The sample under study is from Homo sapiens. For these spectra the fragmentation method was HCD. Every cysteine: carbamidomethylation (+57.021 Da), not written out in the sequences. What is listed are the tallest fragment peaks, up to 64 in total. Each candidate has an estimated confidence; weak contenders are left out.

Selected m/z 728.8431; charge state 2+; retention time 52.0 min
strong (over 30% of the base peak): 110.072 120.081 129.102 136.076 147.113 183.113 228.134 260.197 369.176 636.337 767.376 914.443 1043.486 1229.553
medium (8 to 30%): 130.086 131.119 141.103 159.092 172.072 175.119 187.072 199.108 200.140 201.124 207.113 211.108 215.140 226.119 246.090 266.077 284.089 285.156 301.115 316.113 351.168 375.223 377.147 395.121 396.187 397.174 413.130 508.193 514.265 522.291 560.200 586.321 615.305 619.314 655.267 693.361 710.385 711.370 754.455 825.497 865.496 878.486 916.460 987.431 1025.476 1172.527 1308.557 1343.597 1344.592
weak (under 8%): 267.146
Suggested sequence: LNGEEFMNFDLK
Confidence: 99%
Formula: C65H97N15O21S; Calculated monoisotopic mass: 1455.6704 Da; Precursor mass error: +0.8 ppm; Share of listed intensity explained: 64%; Protein: IgG receptor FcRn large subunit p51 (FCGRT, P55899); Protein positions: 135-146; Taxon: Homo sapiens; Residues the ladder does not order: none
Interpreted peaks:
120.081 Imm-F
129.102 y1-18
130.086 y1-17
147.113 y1
172.072 internal-NG
187.072 internal-GE
200.140 a2
211.108 b2-17
228.134 b2
246.090 internal-MN
260.197 y2
267.146 b3-18
285.156 b3
301.115 internal-NGE
316.113 internal-GEE
375.223 y3
377.147 internal-NFD
396.187 b4-18
397.174 b4-17
522.291 y4
619.314 y5-17
636.337 y5
767.376 y6
914.443 y7
1025.476 y8-18
1043.486 y8
1172.527 y9
1229.553 y10
1343.597 y11
1344.592 y11+i